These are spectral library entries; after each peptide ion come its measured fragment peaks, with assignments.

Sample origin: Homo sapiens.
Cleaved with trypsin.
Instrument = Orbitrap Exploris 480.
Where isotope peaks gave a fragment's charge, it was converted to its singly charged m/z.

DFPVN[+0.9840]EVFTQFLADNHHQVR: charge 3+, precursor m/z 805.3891
169.134 100 int(PV-CO)
175.087 7
175.119 17 y1
190.087 3
195.076 2
197.128 38 int(PV)
199.071 3
200.139 5 int(QV-CO)
201.124 4 int(EV-CO)
202.082 2 int(DN-CO)
215.139 4
217.082 4 int(N[+0.9840]E-CO)
217.097 5
219.149 2 int(VF-CO)
228.134 3 int(QV)
229.118 2 int(EV)
230.077 6 int(DN)
230.113 7 int(TQ)
231.113 2
235.108 80 a2
245.077 20 int(N[+0.9840]E)
247.144 4 int(VF)
263.103 21 b2
274.188 8 y2
298.140 3
299.124 2
312.155 13 int(PVN[+0.9840])
314.150 2
316.150 2
342.145 3 b3-H2O
343.161 2
344.145 16 int(VN[+0.9840]E)
359.172 2 int(FTQ-H2O)
360.155 13 b3
377.182 7 int(FTQ)
395.189 2
395.707 4 y6²⁺
402.246 14 y3
413.204 3
441.198 13 int(PVN[+0.9840]E)
459.224 3 b4
463.218 2
488.740 2 y8²⁺
491.214 4 int(N[+0.9840]EVF)
500.283 3
539.305 22 y4
540.263 6 int(PVN[+0.9840]EV)
545.282 3 y9²⁺
574.250 3 b5
592.262 3
613.369 2
618.815 4 y10²⁺
674.335 3 y11-NH3²⁺
676.364 10 y5
682.846 3 y11²⁺
687.335 3 int(PVN[+0.9840]EVF)
702.310 2
703.293 2 b6
712.021 8
718.024 85 y18³⁺
733.368 10 y12²⁺
760.438 5
767.373 3
773.383 3 y6-NH3
789.365 6
790.408 25 y6
798.391 5 y13-NH3²⁺
799.688 2
848.426 2
856.437 18 y14²⁺
888.410 3 y7-NH3
899.416 2
905.434 17 y7
912.449 3 y15-NH3²⁺
916.443 5
920.406 2
920.958 15 y15²⁺
959.440 4 y8-NH3
961.452 2
969.470 5 y16-H2O²⁺
969.962 14 y16-NH3²⁺
976.471 35 y8
978.472 93 y16²⁺
1014.968 2
1019.493 4 y17-NH3²⁺
1028.007 21 y17²⁺
1028.507 28 y17²⁺ M+1
1036.461 2
1063.507 3
1068.026 6 y18-NH3²⁺
1076.533 30 y18²⁺
1089.556 23 y9
1219.595 3 y10-NH3
1236.624 25 y10
1347.656 5 y11-NH3
1362.656 2
1364.683 9 y11
1465.728 12 y12
1612.802 8 y13
1712.872 2
Conf.: 99%